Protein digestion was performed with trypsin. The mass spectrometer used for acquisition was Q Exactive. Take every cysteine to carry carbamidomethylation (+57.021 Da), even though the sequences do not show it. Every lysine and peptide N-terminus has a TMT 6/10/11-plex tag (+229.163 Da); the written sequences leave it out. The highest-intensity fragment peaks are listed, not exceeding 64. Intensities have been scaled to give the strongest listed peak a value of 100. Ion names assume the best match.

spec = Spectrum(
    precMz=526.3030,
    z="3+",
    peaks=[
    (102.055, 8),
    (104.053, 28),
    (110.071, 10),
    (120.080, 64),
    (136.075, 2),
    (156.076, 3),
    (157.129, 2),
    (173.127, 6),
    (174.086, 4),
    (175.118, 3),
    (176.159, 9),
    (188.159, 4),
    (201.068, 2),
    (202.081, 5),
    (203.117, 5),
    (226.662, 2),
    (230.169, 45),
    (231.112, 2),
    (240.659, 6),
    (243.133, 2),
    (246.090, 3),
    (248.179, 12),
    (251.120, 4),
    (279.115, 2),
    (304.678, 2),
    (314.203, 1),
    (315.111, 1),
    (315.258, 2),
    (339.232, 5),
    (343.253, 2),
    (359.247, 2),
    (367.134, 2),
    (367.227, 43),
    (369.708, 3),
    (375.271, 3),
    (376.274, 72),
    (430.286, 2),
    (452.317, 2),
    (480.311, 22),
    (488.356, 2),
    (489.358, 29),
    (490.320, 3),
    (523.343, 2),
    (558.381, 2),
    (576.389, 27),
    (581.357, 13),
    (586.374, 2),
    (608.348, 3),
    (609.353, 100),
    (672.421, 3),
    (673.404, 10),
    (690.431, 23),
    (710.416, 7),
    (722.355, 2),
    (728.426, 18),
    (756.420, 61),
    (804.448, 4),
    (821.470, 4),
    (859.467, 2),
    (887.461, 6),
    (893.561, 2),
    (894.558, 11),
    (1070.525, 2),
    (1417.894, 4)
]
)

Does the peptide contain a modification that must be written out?
None.

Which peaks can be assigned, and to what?
ion	m/z
E immonium	102.055
M immonium	104.053
H immonium	110.071
F immonium	120.080
NS-CO internal	174.086
NS internal	202.081
whole tag	230.169
b2++	240.659
LE internal	243.133
MN internal	246.090
FM-CO internal	251.120
FM internal	279.115
a1	339.232
y1-NH3	359.247
b1	367.227
b4-H2O++	369.708
y1	376.274
a2	452.317
b2	480.311
y2	489.358
y3-H2O	558.381
y3	576.389
a3	581.357
b3	609.353
y4-H2O	672.421
y4-NH3	673.404
y4	690.431
a4	728.426
b4	756.420
y5-NH3	804.448
y5	821.470
a5	859.467
b5	887.461
b7-H2O	1070.525

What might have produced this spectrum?
HLEFMNSLK
Confidence: 99%

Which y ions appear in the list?
y1, y2, y3, y4 and y5.